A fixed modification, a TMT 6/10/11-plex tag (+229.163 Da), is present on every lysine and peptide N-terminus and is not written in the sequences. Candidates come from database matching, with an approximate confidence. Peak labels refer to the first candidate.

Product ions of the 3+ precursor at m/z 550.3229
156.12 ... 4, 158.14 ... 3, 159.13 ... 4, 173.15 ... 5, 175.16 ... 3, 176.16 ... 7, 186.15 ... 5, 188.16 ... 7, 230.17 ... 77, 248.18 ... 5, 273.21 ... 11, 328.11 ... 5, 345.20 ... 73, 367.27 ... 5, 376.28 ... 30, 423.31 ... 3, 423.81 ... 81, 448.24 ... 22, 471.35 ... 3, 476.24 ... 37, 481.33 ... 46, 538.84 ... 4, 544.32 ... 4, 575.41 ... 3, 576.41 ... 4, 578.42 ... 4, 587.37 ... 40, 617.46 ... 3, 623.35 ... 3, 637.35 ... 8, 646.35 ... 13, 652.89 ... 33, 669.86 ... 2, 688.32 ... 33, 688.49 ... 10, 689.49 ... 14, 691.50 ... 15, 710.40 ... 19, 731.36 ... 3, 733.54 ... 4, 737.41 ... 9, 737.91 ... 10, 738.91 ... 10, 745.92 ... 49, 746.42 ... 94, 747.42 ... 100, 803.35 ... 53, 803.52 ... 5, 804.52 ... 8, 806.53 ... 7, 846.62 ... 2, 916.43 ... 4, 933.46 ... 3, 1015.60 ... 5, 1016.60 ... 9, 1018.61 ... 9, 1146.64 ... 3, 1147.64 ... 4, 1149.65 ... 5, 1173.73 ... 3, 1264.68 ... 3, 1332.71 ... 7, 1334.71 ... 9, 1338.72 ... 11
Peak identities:
mz,ion
376.28,y1
733.54,y2
367.27,y2²⁺
846.62,y3
423.81,y3²⁺
481.33,y4²⁺
538.84,y5²⁺
1173.73,y6
587.37,y6²⁺
652.89,y7²⁺
345.20,b1
476.24,b2
688.32,b4
803.35,b5
916.43,b6
637.35,b7²⁺
448.24,a2
544.32,p-H2O³⁺
328.11,int. PDD
471.35,int. LK
230.17,intact tag
Match: DMPDDLKK
Reliability: 99%
Mods: only the fixed ones | Bonds covered: 7 of 7 | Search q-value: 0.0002 | Order taken from the database: none

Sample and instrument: The biological material was derived from Drosophila melanogaster. Experimental condition: run type: fraction series; strain: w1118; material: thorax (skeletal muscle), male; mixed conditions: age 1 week and 8 weeks; fraction: 11. Digestion enzyme: trypsin. Acquisition: HCD on Orbitrap Fusion.